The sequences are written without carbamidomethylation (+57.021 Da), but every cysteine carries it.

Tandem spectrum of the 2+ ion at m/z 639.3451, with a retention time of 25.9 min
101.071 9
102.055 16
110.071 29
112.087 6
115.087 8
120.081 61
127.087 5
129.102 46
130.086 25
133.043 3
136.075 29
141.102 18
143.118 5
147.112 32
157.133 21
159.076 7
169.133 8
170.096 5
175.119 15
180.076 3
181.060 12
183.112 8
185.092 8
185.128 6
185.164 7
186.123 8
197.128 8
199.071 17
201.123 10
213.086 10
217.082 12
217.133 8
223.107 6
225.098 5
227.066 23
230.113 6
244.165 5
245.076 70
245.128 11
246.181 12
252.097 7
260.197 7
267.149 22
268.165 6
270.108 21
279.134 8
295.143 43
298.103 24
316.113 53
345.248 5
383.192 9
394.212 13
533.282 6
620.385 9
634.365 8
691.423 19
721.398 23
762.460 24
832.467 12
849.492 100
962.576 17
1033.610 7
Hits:
#1 EDAISAAFRGLK (0.99)
Modifications: none | Elemental formula: C56H92N16O18 | Matched intensity: 59% | Backbone bonds with an ion: 8 of 11 | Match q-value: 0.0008 | Measured neutral mass: 1276.676 Da
Interpreted peaks: y1 = 147.112, y2 = 260.197, y5 = 620.385, y6 = 691.423, y7 = 762.460, y8 = 849.492, y9 = 962.576, y10 = 1033.610, b2 = 245.076, b3 = 316.113, y1-H2O = 129.102, y1-NH3 = 130.086, y8-NH3 = 832.467, b2-H2O = 227.066, b3-H2O = 298.103, a1 = 102.055, a2 = 217.082, internal AI-CO = 157.133, internal SA = 159.076, internal IS-H2O = 183.112, internal AI = 185.128, internal IS = 201.123, internal SAA = 230.113, Imm-R-NH3 = 112.087, Imm-F = 120.081

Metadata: This one is from Equus caballus. The proteins underwent trypsin digestion. The data come from Q Exactive.